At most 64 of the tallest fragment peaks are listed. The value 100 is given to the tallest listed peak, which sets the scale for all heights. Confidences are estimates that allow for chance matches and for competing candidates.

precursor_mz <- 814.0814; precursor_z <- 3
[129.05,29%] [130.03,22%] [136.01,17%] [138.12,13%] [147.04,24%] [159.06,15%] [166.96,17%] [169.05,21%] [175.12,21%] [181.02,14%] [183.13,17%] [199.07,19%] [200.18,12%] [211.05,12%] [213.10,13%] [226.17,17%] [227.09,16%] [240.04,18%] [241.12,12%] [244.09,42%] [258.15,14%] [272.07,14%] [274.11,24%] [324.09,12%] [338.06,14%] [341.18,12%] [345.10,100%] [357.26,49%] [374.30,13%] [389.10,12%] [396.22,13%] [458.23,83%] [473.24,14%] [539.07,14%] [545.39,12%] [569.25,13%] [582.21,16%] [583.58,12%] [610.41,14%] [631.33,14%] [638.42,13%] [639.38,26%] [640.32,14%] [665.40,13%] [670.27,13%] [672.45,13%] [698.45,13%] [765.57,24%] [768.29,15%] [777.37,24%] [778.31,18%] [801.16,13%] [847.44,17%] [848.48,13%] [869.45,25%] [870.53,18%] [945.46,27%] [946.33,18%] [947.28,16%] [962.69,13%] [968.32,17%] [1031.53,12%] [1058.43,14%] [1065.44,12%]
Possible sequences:
#1 SPRPTS(+79.97)APAIAQSQVTEGPGAPIK: tentative, 55%
#2 SPRPT(+79.97)SAPAIAQSQVTEGPGAPIK: doubtful, 25%
#3 S(+79.97)PRPTSAPAIAQSQVTEGPGAPIK: doubtful, 20%
Taxon: Mus musculus; Observed mass: 2439.222 Da
Fragment ions (best match):
[129.05,29%](?) [130.03,22%](?) [136.01,17%](?) [138.12,13%](?) [147.04,24%](y1) [159.06,15%](?) [166.96,17%](?) [169.05,21%](?) [175.12,21%](?) [181.02,14%](?) [183.13,17%](?) [199.07,19%](?) [200.18,12%](?) [211.05,12%](?) [213.10,13%](?) [226.17,17%](?) [227.09,16%](?) [240.04,18%](?) [241.12,12%](?) [244.09,42%](?) [258.15,14%](?) [272.07,14%](?) [274.11,24%](?) [324.09,12%](?) [338.06,14%](?) [341.18,12%](b3) [345.10,100%](?) [357.26,49%](y3) [374.30,13%](?) [389.10,12%](?) [396.22,13%](?) [458.23,83%](?) [473.24,14%](b9²⁺) [539.07,14%](?) [545.39,12%](?) [569.25,13%](?) [582.21,16%](?) [583.58,12%](?) [610.41,14%](?) [631.33,14%](?) [638.42,13%](?) [639.38,26%](y7) [640.32,14%](?) [665.40,13%](?) [670.27,13%](?) [672.45,13%](?) [698.45,13%](?) [765.57,24%](?) [768.29,15%](y8) [777.37,24%](b7) [778.31,18%](?) [801.16,13%](?) [847.44,17%](b9-H3PO4) [848.48,13%](?) [869.45,25%](y9) [870.53,18%](y9 iso1) [945.46,27%](b9) [946.33,18%](b9 iso1) [947.28,16%](?) [962.69,13%](?) [968.32,17%](?) [1031.53,12%](b11-H3PO4) [1058.43,14%](b10) [1065.44,12%](?)

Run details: Sample: Mus musculus. Data were collected on Orbitrap Fusion Lumos. Low-resolution MS/MS; allow 0.5 m/z on fragment masses.